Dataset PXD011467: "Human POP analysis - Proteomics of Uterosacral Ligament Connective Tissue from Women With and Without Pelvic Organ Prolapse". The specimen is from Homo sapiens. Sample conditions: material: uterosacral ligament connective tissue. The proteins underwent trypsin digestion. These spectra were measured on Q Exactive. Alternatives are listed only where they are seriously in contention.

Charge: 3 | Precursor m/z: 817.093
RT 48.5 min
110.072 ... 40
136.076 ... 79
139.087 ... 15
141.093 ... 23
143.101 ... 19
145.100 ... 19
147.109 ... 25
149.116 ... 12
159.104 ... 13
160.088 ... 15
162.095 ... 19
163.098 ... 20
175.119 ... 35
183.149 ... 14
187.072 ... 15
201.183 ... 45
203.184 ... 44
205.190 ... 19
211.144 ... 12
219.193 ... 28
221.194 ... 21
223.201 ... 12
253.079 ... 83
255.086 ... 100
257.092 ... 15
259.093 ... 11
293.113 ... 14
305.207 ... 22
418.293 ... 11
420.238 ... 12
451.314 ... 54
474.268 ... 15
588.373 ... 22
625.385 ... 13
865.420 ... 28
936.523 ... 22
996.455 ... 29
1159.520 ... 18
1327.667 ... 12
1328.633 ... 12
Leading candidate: (itraq8)-GGETSEMYLIQPDSSVK(itraq8)
Probability correct: 0.75
Alternative assignments: other (prob. 0.25)
Matched peaks:
136.076  Y immonium
420.238  y5 2+
451.314  y1
865.420  b6
936.523  y6
996.455  b7
1159.520  b8